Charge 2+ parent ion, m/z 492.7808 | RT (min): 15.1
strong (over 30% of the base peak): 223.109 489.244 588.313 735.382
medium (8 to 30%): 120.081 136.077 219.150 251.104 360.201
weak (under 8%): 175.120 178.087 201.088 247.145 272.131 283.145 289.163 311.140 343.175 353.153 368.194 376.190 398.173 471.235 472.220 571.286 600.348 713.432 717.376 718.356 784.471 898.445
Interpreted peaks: 175.120 (y_1 +R); 600.348 (y_6); 713.432 (y_7 +L); 784.471 (y_8 +A); 201.088 (b_2 +AE)
Hits:
- AEALSAGPLR, 90%
Modified residues: none | Share of listed intensity explained: 3% | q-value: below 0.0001 | Source protein: Molybdopterin molybdenumtransferase (DEACI_0233, A0A8S0X148) | Taxon: Acididesulfobacillus acetoxydans | Precursor neutral mass: 983.547 Da
Probable co-eluting peptide: SYFVEANR, 2+, precursor 493.24. Ions: 251.104 (b_2); 289.163 (y_2); 360.201 (y_3); 398.173 (b_3); 489.244 (y_4); 588.313 (y_5); 735.382 (y_6); 898.445 (y_7)

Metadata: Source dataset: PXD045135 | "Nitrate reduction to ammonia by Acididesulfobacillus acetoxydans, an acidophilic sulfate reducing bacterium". The sample was prepared from Acididesulfobacillus acetoxydans. Conditions of this sample: strain: DSM 29876; material: cells; medium: anoxic basal medium with glycerol and yeast extract; time: mid-exponential phase; treatment: nitrate as electron acceptor (20 mM nitrate). Digestion enzyme: trypsin. The mass spectrometer used was Orbitrap Exploris 480, with HCD as the fragmentation method.